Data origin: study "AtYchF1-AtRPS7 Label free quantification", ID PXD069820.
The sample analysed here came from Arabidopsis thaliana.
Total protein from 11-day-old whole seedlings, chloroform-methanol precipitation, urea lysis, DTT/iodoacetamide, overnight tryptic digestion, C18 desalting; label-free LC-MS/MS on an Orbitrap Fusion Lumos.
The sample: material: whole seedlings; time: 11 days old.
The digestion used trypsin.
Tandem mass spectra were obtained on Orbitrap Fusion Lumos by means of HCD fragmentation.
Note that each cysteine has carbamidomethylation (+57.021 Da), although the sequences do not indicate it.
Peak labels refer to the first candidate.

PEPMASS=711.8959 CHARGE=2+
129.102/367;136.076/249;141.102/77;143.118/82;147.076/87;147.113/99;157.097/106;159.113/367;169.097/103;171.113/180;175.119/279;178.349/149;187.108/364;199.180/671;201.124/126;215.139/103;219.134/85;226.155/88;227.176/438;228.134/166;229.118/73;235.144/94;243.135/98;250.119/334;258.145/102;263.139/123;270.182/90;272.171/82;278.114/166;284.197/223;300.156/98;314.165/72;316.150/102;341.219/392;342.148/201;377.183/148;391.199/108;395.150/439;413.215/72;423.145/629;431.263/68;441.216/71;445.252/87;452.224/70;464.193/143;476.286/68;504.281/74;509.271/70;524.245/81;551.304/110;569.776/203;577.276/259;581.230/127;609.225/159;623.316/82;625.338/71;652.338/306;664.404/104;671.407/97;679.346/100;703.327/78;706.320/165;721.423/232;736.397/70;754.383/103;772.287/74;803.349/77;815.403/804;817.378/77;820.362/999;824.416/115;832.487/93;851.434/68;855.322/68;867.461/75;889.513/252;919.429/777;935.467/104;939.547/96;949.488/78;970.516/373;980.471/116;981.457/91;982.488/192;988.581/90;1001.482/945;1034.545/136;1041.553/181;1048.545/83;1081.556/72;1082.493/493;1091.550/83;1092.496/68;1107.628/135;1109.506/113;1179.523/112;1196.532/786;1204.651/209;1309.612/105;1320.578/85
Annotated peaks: 219.13 is y2 +VT; 939.55 is y9; 1107.63 is y11 +PA; 187.11 is b2 +SV; 316.15 is b3 +E; 824.42 is b8; 1034.55 is b10 +PI; 1204.65 is b12 +LG; 201.12 is y2-H2O; 258.15 is y3-H2O; 169.10 is b2-H2O; 452.22 is b9-H2O++; 509.27 is b10-NH3++; 159.11 is a2
Assignment: SVEPAPKDPILGVT (low)
Neutral mass: 1421.777 Da